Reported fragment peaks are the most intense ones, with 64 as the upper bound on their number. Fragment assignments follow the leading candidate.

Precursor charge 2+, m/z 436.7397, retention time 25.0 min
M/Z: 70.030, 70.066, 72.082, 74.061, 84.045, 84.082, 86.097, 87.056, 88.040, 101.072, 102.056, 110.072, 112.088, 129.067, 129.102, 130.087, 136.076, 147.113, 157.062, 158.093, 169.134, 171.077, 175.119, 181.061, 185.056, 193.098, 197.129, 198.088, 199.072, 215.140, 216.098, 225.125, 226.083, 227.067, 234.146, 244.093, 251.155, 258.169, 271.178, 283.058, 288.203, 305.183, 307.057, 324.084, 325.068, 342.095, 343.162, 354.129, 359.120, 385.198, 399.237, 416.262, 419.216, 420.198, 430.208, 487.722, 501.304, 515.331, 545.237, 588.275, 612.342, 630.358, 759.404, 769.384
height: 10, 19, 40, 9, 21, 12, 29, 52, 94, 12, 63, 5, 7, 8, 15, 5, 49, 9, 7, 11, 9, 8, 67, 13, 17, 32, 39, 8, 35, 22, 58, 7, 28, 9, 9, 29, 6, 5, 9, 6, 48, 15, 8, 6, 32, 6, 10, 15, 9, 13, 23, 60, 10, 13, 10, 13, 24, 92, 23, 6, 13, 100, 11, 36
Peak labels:
147.113,y1 +K
234.146,y2 +S
305.183,y3 +A
501.304,y5 +PV
251.155,y5(2+)
129.102,y1-H2O
130.087,y1-NH3
612.342,y6-H2O
225.125,b2-H2O
102.056,a1
215.140,a2
70.066,P immonium
72.082,V immonium
84.045,E-H2O immonium
84.082,K-NH3 immonium
86.097,L/I immonium
Call: EIEPVASK, probability 99%
Mods: none
Elemental formula: C38H65N9O14
Calculated monoisotopic mass: 871.4651 Da
Precursor mass error: -0.3 ppm
Share of listed intensity explained: 21%
From protein: Replication factor C subunit 1 (RFC1, P35251)
Neutral mass: 871.465 Da

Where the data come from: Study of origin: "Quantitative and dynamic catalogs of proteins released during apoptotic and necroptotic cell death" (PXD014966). Sample from Homo sapiens. Sample conditions: time: 7 h; method: label-free. The proteins underwent trypsin digestion. The spectra were recorded with HCD fragmentation.